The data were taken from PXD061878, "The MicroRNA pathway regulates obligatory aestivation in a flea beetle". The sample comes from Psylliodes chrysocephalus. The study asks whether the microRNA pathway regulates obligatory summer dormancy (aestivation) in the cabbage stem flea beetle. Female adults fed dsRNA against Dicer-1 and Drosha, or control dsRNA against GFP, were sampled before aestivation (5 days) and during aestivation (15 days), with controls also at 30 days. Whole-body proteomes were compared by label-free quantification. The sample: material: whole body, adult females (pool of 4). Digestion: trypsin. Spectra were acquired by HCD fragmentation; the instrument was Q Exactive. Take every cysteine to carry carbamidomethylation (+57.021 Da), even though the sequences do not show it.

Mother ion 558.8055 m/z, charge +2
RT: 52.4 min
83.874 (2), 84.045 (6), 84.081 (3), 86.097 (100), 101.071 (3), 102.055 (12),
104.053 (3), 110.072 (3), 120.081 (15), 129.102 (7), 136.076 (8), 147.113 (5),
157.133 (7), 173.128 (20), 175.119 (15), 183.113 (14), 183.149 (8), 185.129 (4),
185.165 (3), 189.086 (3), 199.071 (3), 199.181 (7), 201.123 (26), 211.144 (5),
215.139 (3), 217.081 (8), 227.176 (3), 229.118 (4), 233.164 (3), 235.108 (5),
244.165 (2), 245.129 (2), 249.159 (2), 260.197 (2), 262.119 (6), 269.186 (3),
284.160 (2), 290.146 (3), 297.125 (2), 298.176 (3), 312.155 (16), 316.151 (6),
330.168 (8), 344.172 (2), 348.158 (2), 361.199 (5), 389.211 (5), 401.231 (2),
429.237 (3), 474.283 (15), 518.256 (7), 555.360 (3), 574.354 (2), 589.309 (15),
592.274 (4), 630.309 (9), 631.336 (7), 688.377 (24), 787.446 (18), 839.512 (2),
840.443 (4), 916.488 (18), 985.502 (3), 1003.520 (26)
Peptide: ISEVVDLWR (very strong, 99%)
Modifications: none; Bonds covered: 8 of 8; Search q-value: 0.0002; Observed mass: 1115.596 Da
Peak assignments: {"y1": 175.119, "y2": 361.199, "y3": 474.283, "y4": 589.309, "y5": 688.377, "y6": 787.446, "y7": 916.488, "y8": 1003.520, "b2": 201.123, "b3": 330.168, "b4": 429.237, "y2-NH3": 344.172, "y8-H2O": 985.502, "b2-H2O": 183.113, "b3-H2O": 312.155, "a2": 173.128, "int SE-CO": 189.086, "int SE-H2O": 199.071, "int SE": 217.081, "int EV": 229.118, "int SEV": 316.151, "imm. E-H2O": 84.045, "imm. L/I": 86.097, "imm. E": 102.055}